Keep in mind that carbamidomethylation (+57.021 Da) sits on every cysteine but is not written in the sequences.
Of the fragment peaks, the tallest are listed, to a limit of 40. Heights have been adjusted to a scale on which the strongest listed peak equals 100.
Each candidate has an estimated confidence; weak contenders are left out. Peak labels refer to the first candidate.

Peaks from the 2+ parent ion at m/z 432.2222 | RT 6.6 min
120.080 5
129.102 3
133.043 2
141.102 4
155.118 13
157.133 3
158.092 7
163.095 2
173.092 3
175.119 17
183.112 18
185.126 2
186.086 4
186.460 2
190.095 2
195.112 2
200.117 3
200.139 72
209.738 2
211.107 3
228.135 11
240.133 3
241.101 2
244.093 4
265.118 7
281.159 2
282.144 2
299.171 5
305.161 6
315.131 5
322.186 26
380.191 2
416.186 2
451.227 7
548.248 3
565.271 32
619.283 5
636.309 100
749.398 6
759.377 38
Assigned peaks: y1 +R at 175.119; y2 +F at 322.186; y3 +E at 451.227; y4 +N at 565.271; y5 +A at 636.309; y6 +L at 749.398; b2 +NL at 228.135; b3 +A at 299.171; y1-NH3 at 158.092; y2-NH3 at 305.161; y4-NH3 at 548.248; y5-NH3 at 619.283; b2-NH3 at 211.107; b3-H2O at 281.159; b3-NH3 at 282.144; a2 at 200.139; int. LA-CO at 157.133; int. LA at 185.126; int. AN at 186.086; int. NE at 244.093; int. ANE at 315.131; immonium F at 120.080
Assignment: NLANEFR
Confidence: 99%
Calculated monoisotopic mass: 862.4297 Da | Explained intensity: 75% | Cleavages seen: 6 of 6 | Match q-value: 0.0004 | Precursor neutral mass: 862.430 Da | Order taken from the database: none

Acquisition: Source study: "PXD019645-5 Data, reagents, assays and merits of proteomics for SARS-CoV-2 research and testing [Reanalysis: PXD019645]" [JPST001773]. The protease here was trypsin. Instrument of acquisition: Orbitrap Fusion Lumos.